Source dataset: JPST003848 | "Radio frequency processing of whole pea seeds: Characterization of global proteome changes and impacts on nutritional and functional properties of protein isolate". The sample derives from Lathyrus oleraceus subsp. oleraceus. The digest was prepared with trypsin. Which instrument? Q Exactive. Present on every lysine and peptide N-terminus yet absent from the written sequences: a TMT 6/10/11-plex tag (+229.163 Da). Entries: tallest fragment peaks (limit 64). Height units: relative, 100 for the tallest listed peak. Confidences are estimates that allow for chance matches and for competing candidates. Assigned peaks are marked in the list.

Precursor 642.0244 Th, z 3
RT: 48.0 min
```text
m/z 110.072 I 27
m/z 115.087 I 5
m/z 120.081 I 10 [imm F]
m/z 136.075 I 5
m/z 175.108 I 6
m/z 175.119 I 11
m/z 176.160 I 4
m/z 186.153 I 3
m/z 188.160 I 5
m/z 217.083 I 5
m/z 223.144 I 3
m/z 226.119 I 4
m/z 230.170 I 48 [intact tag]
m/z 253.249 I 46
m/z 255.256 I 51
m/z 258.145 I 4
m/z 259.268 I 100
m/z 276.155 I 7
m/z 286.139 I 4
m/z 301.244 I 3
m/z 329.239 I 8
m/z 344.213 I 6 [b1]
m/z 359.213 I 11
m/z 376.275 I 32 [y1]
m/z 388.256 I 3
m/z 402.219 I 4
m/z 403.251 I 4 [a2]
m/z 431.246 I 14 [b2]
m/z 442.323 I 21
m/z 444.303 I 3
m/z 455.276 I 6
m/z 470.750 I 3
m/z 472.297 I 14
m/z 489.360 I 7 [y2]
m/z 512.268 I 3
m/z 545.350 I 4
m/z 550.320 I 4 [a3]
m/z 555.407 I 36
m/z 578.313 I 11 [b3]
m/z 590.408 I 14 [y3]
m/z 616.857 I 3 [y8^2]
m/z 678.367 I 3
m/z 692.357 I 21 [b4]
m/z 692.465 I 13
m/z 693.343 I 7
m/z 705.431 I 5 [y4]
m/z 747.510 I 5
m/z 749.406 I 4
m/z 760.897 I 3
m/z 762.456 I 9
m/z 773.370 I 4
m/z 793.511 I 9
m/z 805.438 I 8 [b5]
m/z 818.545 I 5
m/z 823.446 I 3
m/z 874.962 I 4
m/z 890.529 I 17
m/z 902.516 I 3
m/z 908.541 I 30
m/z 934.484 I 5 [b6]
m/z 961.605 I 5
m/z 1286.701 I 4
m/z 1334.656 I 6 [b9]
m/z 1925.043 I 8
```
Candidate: NSFNLEREDTIK
Chance of being right: 99%
Molecular formula: C78[13C]8H140N20[15N]2O27; Monoisotopic mass: 1923.0467 Da; Mass error: +2.4 ppm; Cleavages seen: 10 of 11; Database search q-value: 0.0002; Order not shown by the fragments: R7-E8